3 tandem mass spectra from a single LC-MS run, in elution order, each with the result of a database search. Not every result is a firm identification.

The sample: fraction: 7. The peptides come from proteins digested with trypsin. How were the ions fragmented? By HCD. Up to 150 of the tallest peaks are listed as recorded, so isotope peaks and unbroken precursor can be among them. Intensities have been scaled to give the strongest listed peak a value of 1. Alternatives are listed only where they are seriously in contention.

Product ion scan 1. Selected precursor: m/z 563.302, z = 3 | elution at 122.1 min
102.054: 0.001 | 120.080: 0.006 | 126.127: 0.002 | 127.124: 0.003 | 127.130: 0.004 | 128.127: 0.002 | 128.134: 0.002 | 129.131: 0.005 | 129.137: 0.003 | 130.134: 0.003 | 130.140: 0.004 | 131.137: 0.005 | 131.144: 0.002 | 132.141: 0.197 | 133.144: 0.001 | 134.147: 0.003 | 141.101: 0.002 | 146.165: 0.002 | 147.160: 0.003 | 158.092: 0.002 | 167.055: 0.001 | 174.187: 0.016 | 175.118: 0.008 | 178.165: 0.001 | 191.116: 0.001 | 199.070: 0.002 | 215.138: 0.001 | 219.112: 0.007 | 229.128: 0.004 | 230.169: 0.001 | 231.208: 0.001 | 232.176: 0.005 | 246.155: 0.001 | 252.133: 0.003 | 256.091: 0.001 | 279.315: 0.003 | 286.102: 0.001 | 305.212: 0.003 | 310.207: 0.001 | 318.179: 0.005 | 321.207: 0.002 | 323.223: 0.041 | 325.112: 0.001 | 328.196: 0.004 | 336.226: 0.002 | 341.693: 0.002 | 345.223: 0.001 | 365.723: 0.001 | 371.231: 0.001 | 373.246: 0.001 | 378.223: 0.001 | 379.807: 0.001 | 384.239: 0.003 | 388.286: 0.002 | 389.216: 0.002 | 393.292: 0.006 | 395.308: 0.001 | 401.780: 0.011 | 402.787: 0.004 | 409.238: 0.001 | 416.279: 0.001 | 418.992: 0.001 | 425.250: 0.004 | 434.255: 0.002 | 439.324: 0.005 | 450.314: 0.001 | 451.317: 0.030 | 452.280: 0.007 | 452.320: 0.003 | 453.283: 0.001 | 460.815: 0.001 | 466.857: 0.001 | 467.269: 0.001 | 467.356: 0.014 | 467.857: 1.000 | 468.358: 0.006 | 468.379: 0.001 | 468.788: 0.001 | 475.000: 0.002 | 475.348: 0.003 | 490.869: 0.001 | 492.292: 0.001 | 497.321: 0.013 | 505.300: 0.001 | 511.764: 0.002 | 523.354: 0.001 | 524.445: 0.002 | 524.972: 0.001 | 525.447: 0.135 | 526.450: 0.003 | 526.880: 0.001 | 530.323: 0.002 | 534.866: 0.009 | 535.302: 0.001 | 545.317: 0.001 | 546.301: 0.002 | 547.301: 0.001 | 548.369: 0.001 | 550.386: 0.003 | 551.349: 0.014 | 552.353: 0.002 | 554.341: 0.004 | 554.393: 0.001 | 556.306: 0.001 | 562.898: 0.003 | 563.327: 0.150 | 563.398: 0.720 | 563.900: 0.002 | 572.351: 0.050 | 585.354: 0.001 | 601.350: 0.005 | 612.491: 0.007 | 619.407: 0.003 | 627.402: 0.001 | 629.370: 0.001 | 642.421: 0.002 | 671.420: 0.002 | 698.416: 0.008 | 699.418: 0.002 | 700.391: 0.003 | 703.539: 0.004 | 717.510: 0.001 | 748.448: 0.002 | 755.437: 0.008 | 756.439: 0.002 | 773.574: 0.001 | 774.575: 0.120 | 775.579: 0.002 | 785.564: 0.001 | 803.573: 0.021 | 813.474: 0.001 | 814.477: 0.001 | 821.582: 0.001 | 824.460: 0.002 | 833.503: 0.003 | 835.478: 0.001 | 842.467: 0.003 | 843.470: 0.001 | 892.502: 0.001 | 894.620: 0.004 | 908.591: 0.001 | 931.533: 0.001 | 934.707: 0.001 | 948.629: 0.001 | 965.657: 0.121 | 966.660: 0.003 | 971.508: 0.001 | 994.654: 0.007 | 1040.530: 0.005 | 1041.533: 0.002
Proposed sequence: [TMTpro]-FVFGSES[Phospho]VK[TMTpro], probability 0.25; alternatively [TMTpro]-FVFGS[Phospho]ESVK[TMTpro], probability 0.15
Positional isomers that this scan does not fully resolve.
Neutral mass: 1686.884 Da
Assigned peaks for the first candidate:
* 132.141 = reporter ion
* 451.317 = y1
* 551.349 = b2
* 698.416 = b3
* 755.437 = b4
* 452.280 = b1
* 120.080 = imm F
* 131.137 = reporter ion
* 1040.530 = b7-H3PO4
* 129.131 = reporter ion
* 127.130 = reporter ion
* 130.140 = reporter ion
* 127.124 = reporter ion
* 305.212 = whole tag
* 842.467 = b5
* 129.137 = reporter ion
* 130.134 = reporter ion
* 550.386 = y2
* 452.320 = y1 isotope
* 619.407 = y3-H3PO4
* 134.147 = reporter ion
* 1041.533 = b7-H3PO4 isotope
* 128.134 = reporter ion
* 128.127 = reporter ion
* 126.127 = reporter ion
* 699.418 = b3 isotope
* 131.144 = reporter ion
* 552.353 = b2 isotope
* 756.439 = b4 isotope
* 748.448 = y4-H3PO4
* 824.460 = b5-H2O
* 892.502 = y6-H3PO4
* 310.207 = y3-H3PO4²⁺
* 843.470 = b5 isotope
* 523.354 = a2
* 814.477 = a5
* 102.054 = imm E
* 971.508 = b6
* 133.144 = reporter ion
* 453.283 = b1 isotope
* 835.478 = y5-H3PO4

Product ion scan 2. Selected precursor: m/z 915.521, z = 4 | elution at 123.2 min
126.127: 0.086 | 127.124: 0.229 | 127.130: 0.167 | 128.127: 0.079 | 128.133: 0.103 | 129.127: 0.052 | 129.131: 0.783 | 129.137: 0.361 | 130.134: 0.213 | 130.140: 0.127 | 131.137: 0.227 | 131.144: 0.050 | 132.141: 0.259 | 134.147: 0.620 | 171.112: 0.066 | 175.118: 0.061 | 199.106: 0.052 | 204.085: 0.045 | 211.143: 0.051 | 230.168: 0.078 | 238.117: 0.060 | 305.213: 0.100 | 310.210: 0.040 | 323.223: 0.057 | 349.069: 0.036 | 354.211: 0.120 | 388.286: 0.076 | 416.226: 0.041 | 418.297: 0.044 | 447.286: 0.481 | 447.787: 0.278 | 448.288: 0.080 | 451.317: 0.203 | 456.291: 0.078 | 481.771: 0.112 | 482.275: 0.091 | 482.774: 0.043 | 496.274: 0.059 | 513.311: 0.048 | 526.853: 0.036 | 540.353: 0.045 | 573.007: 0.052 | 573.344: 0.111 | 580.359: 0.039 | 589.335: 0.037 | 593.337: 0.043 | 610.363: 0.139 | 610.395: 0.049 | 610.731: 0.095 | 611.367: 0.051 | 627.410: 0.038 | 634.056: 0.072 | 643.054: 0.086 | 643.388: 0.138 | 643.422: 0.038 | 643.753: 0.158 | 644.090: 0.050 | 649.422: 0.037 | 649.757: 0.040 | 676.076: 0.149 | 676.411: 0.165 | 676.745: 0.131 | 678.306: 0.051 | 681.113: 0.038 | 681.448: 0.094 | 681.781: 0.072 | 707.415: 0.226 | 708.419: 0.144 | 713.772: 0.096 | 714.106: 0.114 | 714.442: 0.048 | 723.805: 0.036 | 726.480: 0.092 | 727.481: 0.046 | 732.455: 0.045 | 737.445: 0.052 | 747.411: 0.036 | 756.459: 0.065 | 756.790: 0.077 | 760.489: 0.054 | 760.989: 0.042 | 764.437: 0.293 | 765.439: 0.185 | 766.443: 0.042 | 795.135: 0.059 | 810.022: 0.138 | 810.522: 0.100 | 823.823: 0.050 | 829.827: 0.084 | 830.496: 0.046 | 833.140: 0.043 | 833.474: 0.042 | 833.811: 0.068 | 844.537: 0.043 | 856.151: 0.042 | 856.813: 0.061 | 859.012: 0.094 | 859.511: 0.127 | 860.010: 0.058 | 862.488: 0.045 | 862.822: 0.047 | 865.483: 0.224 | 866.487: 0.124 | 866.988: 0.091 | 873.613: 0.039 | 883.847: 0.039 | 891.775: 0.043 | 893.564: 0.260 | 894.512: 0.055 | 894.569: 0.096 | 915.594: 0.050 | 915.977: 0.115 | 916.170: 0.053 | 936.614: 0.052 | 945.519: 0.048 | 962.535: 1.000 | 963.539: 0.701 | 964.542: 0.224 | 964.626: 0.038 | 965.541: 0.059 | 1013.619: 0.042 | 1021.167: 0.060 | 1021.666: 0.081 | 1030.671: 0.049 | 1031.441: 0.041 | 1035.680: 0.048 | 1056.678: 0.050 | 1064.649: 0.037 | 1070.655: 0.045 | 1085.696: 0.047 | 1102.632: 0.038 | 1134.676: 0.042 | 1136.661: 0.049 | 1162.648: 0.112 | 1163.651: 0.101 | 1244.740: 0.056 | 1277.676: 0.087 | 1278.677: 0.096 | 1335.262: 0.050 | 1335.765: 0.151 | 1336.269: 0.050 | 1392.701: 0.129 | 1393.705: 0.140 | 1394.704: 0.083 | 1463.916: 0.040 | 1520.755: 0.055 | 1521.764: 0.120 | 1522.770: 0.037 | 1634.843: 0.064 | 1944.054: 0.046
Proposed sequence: [TMTpro]-SK[TMTpro]S[Phospho]PPK[TMTpro]VPIVIQDDSLPTGPPPQIR, probability 0.85; alternatively [TMTpro]-S[Phospho]K[TMTpro]SPPK[TMTpro]VPIVIQDDSLPTGPPPQIR, probability 0.10
Positional isomers that this scan does not fully resolve.
Modifications: a TMTpro tag on the N-terminus, a TMTpro tag on K2, phosphorylation on S3 and a TMTpro tag on K6
Formula: C144[13C]21H276N35[15N]6O48P
Calculated monoisotopic mass: 3658.0681 Da
Bonds covered: 15 of 24
Neutral mass: 3658.055 Da
Assigned peaks for the first candidate:
* 962.535 = y9
* 129.131 = reporter ion
* 963.539 = y9 isotope
* 134.147 = reporter ion
* 447.286 = b3-H3PO4²⁺
* 129.137 = reporter ion
* 764.437 = y7
* 447.787 = b3-H3PO4²⁺ isotope
* 893.564 = b3-H3PO4
* 132.141 = reporter ion
* 127.124 = reporter ion
* 131.137 = reporter ion
* 707.415 = y6
* 865.483 = y8
* 964.542 = y9 2nd isotope
* 130.134 = reporter ion
* 765.439 = y7 isotope
* 127.130 = reporter ion
* 676.411 = b10³⁺ isotope
* 676.076 = b10³⁺
* 708.419 = y6 isotope
* 1393.705 = y13 isotope
* 610.363 = y5
* 810.022 = b7-H3PO4²⁺
* 643.388 = b9³⁺ isotope
* 676.745 = b10³⁺ 2nd isotope
* 1392.701 = y13
* 130.140 = reporter ion
* 859.511 = b7²⁺ isotope
* 866.487 = y8 isotope
* 354.211 = y6²⁺
* 714.106 = b11³⁺ isotope
* 1162.648 = y11
* 481.771 = y9²⁺
* 128.133 = reporter ion
* 1163.651 = y11 isotope
* 810.522 = b7-H3PO4²⁺ isotope
* 305.213 = whole tag
* 1278.677 = y12 isotope
* 713.772 = b11³⁺
* 894.569 = b3-H3PO4 isotope
* 859.012 = b7²⁺
* 726.480 = int. PPK[TMTpro]V
* 482.275 = y9²⁺ isotope
* 1277.676 = y12
* 126.127 = reporter ion
* 643.054 = b9³⁺
* 1394.704 = y13 2nd isotope
* 1021.666 = b11-H3PO4²⁺ isotope
* 448.288 = b3-H3PO4²⁺ 2nd isotope
* 128.127 = reporter ion
* 756.790 = b12³⁺ isotope
* 833.811 = b14³⁺ 2nd isotope
* 171.112 = int. PT-CO
* 756.459 = b12³⁺
* 175.118 = y1
* 1021.167 = b11-H3PO4²⁺
* 496.274 = b3²⁺
* 965.541 = y9 3rd isotope
* 860.010 = b7²⁺ 2nd isotope
* 1520.755 = y14
* 760.489 = b6-H3PO4²⁺
* 199.106 = int. PT
* 573.007 = b7³⁺
* 936.614 = int. PPK[TMTpro]VPI
* 129.127 = reporter ion
* 211.143 = int. PI
* 611.367 = y5 isotope
* 131.144 = reporter ion
* 714.442 = b11³⁺ 2nd isotope
* 513.311 = y4
* 727.481 = int. PPK[TMTpro]V isotope
* 482.774 = y9²⁺ 2nd isotope
* 833.140 = b14³⁺
* 1013.619 = b10²⁺
* 760.989 = b6-H3PO4²⁺ isotope
* 766.443 = y7 2nd isotope
* 833.474 = b14³⁺ isotope
* 310.210 = int. VPI
* 627.410 = int. PPK[TMTpro]
* 964.626 = b10-H3PO4²⁺
* 747.411 = y7-NH3

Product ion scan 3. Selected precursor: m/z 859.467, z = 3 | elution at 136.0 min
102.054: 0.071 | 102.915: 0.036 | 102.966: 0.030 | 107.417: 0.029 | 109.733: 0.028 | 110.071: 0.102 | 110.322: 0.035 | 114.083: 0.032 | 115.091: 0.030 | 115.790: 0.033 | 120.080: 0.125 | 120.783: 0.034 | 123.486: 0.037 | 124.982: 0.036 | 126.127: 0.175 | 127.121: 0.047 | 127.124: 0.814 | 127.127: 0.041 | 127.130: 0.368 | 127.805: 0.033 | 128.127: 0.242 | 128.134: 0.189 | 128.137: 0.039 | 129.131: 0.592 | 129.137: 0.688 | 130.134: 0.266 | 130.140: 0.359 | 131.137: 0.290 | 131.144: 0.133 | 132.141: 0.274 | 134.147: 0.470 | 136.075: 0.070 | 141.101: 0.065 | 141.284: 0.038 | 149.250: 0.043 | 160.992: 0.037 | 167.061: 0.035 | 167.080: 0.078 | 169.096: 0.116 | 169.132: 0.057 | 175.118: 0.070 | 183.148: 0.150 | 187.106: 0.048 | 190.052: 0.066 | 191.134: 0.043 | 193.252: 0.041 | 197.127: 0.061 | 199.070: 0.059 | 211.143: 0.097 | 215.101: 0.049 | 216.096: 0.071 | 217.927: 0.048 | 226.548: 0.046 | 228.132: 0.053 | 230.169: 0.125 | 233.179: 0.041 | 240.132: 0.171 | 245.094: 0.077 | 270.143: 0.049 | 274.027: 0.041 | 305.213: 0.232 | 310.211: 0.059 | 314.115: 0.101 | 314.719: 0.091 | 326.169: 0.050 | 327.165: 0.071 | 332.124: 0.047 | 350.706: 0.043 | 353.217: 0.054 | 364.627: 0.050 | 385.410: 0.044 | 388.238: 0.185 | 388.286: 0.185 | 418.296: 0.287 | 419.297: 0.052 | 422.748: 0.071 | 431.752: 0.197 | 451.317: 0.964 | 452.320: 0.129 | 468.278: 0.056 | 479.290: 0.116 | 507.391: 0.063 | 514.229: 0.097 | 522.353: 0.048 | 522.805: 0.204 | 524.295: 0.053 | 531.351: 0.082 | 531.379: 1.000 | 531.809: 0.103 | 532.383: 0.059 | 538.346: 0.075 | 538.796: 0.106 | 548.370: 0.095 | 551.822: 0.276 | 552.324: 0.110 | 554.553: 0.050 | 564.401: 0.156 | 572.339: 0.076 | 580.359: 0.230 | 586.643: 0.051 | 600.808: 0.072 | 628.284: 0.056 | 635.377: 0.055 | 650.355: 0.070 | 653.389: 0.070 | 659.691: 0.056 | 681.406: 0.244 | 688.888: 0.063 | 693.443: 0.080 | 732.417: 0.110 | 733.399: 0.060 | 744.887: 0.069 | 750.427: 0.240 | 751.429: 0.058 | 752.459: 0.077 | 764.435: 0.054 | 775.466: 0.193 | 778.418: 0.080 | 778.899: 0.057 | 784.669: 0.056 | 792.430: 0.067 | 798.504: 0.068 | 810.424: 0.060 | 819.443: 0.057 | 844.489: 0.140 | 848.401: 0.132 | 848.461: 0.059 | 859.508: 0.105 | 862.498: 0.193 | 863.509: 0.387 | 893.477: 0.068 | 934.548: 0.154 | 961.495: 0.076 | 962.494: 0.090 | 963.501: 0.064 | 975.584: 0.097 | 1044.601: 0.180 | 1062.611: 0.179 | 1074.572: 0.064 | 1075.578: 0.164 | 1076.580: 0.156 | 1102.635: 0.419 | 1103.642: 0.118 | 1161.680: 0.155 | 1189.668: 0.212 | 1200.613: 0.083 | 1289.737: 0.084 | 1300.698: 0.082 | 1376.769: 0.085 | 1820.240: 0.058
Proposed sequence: [TMTpro]-LLPM[Oxidation]SLSVQSPAALS[Phospho]TEK[TMTpro], probability 0.98
Modifications: a TMTpro tag on the N-terminus, oxidation on M4, phosphorylation on S15 and a TMTpro tag on K18
Formula: C98[13C]14H193N22[15N]4O37PS
Calculated monoisotopic mass: 2575.3829 Da
Bonds covered: 14 of 17
Neutral mass: 2575.379 Da
Assigned peaks:
* 531.379 = b2
* 451.317 = y1
* 127.124 = reporter ion
* 129.137 = reporter ion
* 129.131 = reporter ion
* 134.147 = reporter ion
* 1102.635 = y8-H3PO4
* 863.509 = y5-H3PO4
* 127.130 = reporter ion
* 130.140 = reporter ion
* 131.137 = reporter ion
* 418.296 = b1
* 551.822 = y8-H3PO4²⁺
* 132.141 = reporter ion
* 130.134 = reporter ion
* 681.406 = y3
* 128.127 = reporter ion
* 750.427 = y4-H3PO4
* 305.213 = whole tag
* 580.359 = y2
* 1189.668 = y9-H3PO4
* 862.498 = b5
* 775.466 = b4
* 128.134 = reporter ion
* 1044.601 = b7-H2O
* 1062.611 = b7
* 126.127 = reporter ion
* 240.132 = int. PAA
* 1161.680 = b8
* 934.548 = y6-H3PO4
* 183.148 = int. LP-CO
* 844.489 = b5-H2O
* 131.144 = reporter ion
* 848.401 = y4
* 452.320 = y1 isotope
* 1103.642 = y8-H3PO4 isotope
* 169.096 = int. PA
* 552.324 = y8-H3PO4²⁺ isotope
* 314.115 = int. PM[Oxidation]S-H2O
* 211.143 = int. LP
* 975.584 = b6
* 962.494 = y5 isotope
* 1376.769 = b10
* 1289.737 = b9
* 1200.613 = y8
* 245.094 = int. PM[Oxidation]
* 961.495 = y5
* 600.808 = y8²⁺
* 216.096 = int. QS
* 327.165 = int. SPAA
* 102.054 = imm E
* 798.504 = b5-CH4SO
* 141.101 = int. PA-CO
* 963.501 = y5 2nd isotope
* 532.383 = b2 isotope
* 751.429 = y4-H3PO4 isotope
* 353.217 = int. PAAL
* 228.132 = int. VQ
* 419.297 = b1 isotope
* 187.106 = int. SV
* 127.121 = reporter ion
* 332.124 = int. PM[Oxidation]S
* 127.127 = reporter ion
* 128.137 = reporter ion